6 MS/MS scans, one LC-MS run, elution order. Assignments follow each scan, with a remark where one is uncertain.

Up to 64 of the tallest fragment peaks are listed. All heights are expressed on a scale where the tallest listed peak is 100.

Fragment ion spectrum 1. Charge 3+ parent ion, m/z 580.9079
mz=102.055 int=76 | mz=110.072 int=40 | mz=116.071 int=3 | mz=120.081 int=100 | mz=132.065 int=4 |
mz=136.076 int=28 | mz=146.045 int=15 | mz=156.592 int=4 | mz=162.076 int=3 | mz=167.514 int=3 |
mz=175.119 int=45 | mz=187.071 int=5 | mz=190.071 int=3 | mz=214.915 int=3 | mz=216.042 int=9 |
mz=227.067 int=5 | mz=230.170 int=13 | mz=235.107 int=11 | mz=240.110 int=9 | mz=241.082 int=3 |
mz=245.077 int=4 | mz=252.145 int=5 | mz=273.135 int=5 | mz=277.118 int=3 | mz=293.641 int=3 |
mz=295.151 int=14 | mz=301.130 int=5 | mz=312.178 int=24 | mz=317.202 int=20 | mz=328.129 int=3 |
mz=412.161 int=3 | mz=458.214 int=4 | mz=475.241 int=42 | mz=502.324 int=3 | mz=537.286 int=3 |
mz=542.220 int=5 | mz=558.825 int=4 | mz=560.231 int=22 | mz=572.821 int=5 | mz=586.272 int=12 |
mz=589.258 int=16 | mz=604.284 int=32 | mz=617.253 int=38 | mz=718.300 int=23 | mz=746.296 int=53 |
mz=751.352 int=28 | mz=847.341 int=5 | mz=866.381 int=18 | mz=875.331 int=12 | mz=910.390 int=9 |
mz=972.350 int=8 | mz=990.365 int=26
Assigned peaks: E immonium 102.055 | H immonium 110.072 | F immonium 120.081 | Y immonium 136.076 | y2^2 156.592 | y1 175.119 | GE internal 187.071 | Y(ph) immonium 216.042 | ED-H2O internal 227.067 | intact tag 230.170 | ED internal 245.077 | YH-CO internal 273.135 | FE internal 277.118 | y4-H2O^2 293.641 | y2-NH3 295.151 | YH internal 301.130 | y2 312.178 | b1 317.202 | y3-NH3 458.214 | y3 475.241 | b2-H2O 542.220 | b2 560.231 | y4-H2O 586.272 | a3 589.258 | y4 604.284 | b3 617.253 | a4 718.300 | b4 746.296 | y5 751.352 | a5 847.341 | y6 866.381 | b5 875.331 | b6-H2O 972.350 | b6 990.365
Candidate: [TMT6plex]-SY[Phospho]GEEDFEYHR 99%
Mods: a TMT 6/10/11-plex tag on the N-terminus and phosphorylation on Y2; Calculated monoisotopic mass: 1739.7031 Da; Matched intensity: 89%; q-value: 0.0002; Source protein: Anion exchange protein 2 (SLC4A2, P04920); Residues: 65-75

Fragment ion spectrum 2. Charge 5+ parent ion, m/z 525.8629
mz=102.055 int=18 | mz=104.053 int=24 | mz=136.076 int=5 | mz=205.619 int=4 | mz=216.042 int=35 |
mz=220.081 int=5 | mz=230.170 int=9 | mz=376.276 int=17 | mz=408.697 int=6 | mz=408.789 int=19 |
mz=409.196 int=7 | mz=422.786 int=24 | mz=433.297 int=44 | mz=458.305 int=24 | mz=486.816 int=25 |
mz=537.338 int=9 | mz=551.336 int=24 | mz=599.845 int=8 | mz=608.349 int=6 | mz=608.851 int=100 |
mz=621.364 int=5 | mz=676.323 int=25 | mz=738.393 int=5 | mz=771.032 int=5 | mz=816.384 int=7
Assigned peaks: E immonium 102.055 | M immonium 104.053 | Y immonium 136.076 | Y(ph) immonium 216.042 | intact tag 230.170 | y1 376.276 | y5-H2O^2 408.697 | b4^2 422.786 | y2 433.297 | b5^2 458.305 | b6^2 486.816 | b7^2 551.336 | b8-H2O^2 599.845 | b8^2 608.851 | y3 676.323 | b10^2 738.393 | y5-H2O 816.384
Candidate: [TMT6plex]-K[TMT6plex]TGVAGEDMQDNSGTY[Phospho]GK[TMT6plex] 95%
Mods: a TMT 6/10/11-plex tag on the N-terminus, a TMT 6/10/11-plex tag on K1, phosphorylation on Y16 and a TMT 6/10/11-plex tag on K18; Calculated monoisotopic mass: 2624.2762 Da; Matched intensity: 87%; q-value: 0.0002; Source protein: Protein kinase C delta type (PRKCD, Q05655); Residues: 319-336

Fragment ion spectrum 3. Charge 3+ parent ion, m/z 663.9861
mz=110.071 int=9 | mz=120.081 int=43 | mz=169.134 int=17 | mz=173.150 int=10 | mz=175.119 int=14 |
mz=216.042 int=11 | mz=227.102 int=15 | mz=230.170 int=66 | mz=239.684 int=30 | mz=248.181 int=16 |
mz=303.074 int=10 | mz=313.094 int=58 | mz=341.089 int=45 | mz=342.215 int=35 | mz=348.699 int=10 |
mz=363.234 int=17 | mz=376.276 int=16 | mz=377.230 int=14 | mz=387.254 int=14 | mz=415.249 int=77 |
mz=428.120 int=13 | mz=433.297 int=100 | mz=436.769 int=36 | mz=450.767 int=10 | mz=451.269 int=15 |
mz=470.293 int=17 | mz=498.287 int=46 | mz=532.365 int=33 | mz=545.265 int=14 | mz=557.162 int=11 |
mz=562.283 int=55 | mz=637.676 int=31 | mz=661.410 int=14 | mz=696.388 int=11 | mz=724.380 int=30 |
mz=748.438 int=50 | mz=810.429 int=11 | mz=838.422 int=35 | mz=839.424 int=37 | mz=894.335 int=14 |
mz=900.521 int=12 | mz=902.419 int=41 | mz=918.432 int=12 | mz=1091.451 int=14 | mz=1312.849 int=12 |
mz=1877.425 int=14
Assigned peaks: Y(ph) immonium 216.042 | intact tag 230.170 | y1 376.276 | a2 387.254 | b2 415.249 | PY[Phospho]S internal 428.120 | y2 433.297 | b3-CH4SO 498.287 | y3 532.365 | PY[Phospho]SE internal 557.162 | b3 562.283 | y4 661.410 | b5-CH4SO 724.380 | y5 748.438 | b6-CH4SO 838.422 | b6-CH4SO M+1 839.424 | b6 902.419
Candidate: [TMT6plex]-GQM[Oxidation]PENPY[Phospho]SEVGK[TMT6plex] 99%
Mods: a TMT 6/10/11-plex tag on the N-terminus, oxidation on M3, phosphorylation on Y8 and a TMT 6/10/11-plex tag on K13; Calculated monoisotopic mass: 1988.9320 Da; Matched intensity: 53%; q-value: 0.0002; Source protein: SH3 and multiple ankyrin repeat domains protein 2 (SHANK2, Q9UPX8); Residues: 982-994

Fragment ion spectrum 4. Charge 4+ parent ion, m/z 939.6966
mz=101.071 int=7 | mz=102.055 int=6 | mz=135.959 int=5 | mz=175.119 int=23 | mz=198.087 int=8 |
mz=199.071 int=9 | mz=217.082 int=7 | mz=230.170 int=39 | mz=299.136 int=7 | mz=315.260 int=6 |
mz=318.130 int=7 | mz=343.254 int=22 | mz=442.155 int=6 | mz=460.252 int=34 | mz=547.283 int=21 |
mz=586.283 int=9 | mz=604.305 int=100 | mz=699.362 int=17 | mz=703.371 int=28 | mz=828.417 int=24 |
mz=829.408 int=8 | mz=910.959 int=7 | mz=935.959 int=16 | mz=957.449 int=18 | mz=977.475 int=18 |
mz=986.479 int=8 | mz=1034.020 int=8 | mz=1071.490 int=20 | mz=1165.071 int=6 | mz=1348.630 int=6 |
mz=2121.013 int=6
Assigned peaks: Q immonium 101.071 | E immonium 102.055 | y1 175.119 | SE-H2O internal 199.071 | SE internal 217.082 | intact tag 230.170 | a1 315.260 | TDT internal 318.130 | b1 343.254 | y4 460.252 | y5 547.283 | b2 586.283 | y6 604.305 | b3 699.362 | y7 703.371 | b4 828.417 | b11^2 935.959 | b5 957.449 | b12-H3PO4^2 977.475 | b13-H3PO4^2 1034.020 | b6 1071.490
Candidate: [TMT6plex]-IY[Phospho]LEENPEK[TMT6plex]SET[Phospho]IQDTDTQSLVGSPSTR 30%; else [TMT6plex]-IY[Phospho]LEENPEK[TMT6plex]SETIQDTDTQS[Phospho]LVGSPSTR 20%; else [TMT6plex]-IY[Phospho]LEENPEK[TMT6plex]SETIQDT[Phospho]DTQSLVGSPSTR 15%; else [TMT6plex]-IY[Phospho]LEENPEK[TMT6plex]SETIQDTDT[Phospho]QSLVGSPSTR 15%
Source protein: Rho guanine nucleotide exchange factor 12 (ARHGEF12, Q9NZN5); Residues: 318-345

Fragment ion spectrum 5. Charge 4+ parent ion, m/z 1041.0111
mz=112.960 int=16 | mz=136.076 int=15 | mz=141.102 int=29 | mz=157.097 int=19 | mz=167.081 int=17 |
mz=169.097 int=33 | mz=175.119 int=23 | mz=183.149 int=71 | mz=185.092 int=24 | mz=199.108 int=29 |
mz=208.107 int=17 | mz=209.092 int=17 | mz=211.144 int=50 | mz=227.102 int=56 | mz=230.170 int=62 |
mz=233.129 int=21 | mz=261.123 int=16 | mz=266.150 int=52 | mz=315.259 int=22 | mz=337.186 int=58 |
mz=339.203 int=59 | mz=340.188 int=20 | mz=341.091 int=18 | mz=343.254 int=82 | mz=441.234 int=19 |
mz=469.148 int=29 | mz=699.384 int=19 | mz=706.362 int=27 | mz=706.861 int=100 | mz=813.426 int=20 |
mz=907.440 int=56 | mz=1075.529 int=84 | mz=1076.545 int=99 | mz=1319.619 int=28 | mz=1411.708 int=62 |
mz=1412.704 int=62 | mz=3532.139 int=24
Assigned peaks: Y immonium 136.076 | y1 175.119 | intact tag 230.170 | PPA internal 266.150 | a1 315.259 | PPAA internal 337.186 | PLQ internal 339.203 | b1 343.254 | PEIT internal 441.234 | PY[Phospho]Q internal 469.148 | b5 699.384 | y15^2 706.362 | b6 813.426 | y9 907.440 | y11 1075.529 | b10 1319.619 | y15 1411.708 | y15 M+1 1412.704
Candidate: [TMT6plex]-LPGSDNLYDDPY[Phospho]QPEITPSPLQPPAAPAPTSTTSSAR 45%; else [TMT6plex]-LPGSDNLYDDPYQPEITPS[Phospho]PLQPPAAPAPTSTTSSAR 5%; else [TMT6plex]-LPGSDNLYDDPYQPEIT[Phospho]PSPLQPPAAPAPTSTTSSAR 5%

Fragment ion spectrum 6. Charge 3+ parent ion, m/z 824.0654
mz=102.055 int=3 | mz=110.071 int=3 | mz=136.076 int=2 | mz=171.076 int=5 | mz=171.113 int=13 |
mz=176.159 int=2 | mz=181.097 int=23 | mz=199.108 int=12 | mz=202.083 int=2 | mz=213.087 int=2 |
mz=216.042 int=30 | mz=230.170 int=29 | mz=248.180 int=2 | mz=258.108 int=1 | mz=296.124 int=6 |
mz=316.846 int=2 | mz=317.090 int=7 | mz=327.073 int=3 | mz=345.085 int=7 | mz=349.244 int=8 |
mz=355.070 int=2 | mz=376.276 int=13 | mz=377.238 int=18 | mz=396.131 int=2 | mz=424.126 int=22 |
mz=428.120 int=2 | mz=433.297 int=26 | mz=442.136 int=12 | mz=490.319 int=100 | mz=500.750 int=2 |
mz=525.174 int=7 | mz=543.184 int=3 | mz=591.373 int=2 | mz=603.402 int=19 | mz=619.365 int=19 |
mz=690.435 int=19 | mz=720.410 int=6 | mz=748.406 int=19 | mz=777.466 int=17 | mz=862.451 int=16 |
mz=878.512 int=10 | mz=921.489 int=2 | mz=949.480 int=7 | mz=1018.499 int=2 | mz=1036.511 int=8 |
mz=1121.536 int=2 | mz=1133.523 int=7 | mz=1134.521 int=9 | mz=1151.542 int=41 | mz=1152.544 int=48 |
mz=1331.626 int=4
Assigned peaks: E immonium 102.055 | Y immonium 136.076 | LG internal 171.113 | PT-H2O internal 181.097 | PT internal 199.108 | NS internal 202.083 | DP internal 213.087 | Y(ph) immonium 216.042 | intact tag 230.170 | TY[Phospho]-CO internal 317.090 | TY[Phospho]-H2O internal 327.073 | TY[Phospho] internal 345.085 | a1 349.244 | y1 376.276 | b1 377.238 | PTY[Phospho]-H2O internal 424.126 | y2 433.297 | PTY[Phospho] internal 442.136 | b2 490.319 | PTY[Phospho]T internal 543.184 | a3 591.373 | y4 603.402 | b3 619.365 | y5 690.435 | a4 720.410 | b4 748.406 | y6 777.466 | b5 862.451 | y7 878.512 | a6 921.489 | b6 949.480 | b7-H2O 1018.499 | b7 1036.511 | y8 1121.536 | b8-H2O 1133.523 | b8-NH3 1134.521 | b8 1151.542 | b8 M+1 1152.544 | b10-H2O 1331.626
Candidate: [TMT6plex]-FLEENSSDPTY[Phospho]TSSLGGK[TMT6plex] 80%; else [TMT6plex]-FLEENSSDPT[Phospho]YTSSLGGK[TMT6plex] 15%
Source protein: Ephrin type-B receptor 4 (EPHB4, P54760); Residues: 764-781

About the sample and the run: The sample is from Homo sapiens. Sample details: material: epithelial cells; health: HER2-positive breast cancer; extract: phosphotyrosine immunoprecipitation and IMAC phosphopeptide enrichment. Protein digestion was performed with trypsin. The peptide ions were fragmented by HCD; the mass spectrometer was Q Exactive.